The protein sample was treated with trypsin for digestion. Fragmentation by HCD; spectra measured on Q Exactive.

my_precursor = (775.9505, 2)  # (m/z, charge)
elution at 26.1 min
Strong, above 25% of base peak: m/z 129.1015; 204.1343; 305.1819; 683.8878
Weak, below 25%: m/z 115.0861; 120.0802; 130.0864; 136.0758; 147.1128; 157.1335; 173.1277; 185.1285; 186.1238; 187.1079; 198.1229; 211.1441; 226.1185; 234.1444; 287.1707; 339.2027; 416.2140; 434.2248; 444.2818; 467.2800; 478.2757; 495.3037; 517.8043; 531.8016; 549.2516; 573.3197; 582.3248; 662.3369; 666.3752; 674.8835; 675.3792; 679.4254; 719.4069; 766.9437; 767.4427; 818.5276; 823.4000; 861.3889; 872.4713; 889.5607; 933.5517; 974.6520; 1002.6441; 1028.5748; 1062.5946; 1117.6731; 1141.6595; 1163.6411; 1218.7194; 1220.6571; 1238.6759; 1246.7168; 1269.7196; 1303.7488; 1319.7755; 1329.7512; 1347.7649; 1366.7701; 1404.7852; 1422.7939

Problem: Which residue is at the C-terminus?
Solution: Lysine, symbol K.

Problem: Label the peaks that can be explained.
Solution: 147.1128 is y1, 204.1343 is y2, 305.1819 is y3, 434.2248 is y4, 549.2516 is y5, 662.3369 is y6, 872.4713 is y8, 1028.5748 is y9, 1141.6595 is y10, 1269.7196 is y11, 1366.7701 is y12, 683.8878 is y12 2+, 719.4069 is y13 2+, 185.1285 is b2, 679.4254 is b6, 889.5607 is b8, 1002.6441 is b9, 1117.6731 is b10, 1246.7168 is b11, 1347.7649 is b12, 1404.7852 is b13, 129.1015 is y1-H2O, 130.0864 is y1-NH3, 186.1238 is y2-H2O, 187.1079 is y2-NH3, 287.1707 is y3-H2O, 416.2140 is y4-H2O, 674.8835 is y12-H2O 2+, 675.3792 is y12-NH3 2+, 1329.7512 is b12-H2O, 157.1335 is a2, 974.6520 is a9, 1218.7194 is a11, 1319.7755 is a12, 766.9437 is precursor-H2O 2+, 767.4427 is precursor-NH3 2+, 198.1229 is int PQ-CO, 211.1441 is int PL, 226.1185 is int PQ, 339.2027 is int PQI, 495.3037 is int PQIR

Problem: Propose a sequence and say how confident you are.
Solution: LAPQIRPLLDETGK
Estimated confidence: 99%
Close rivals: none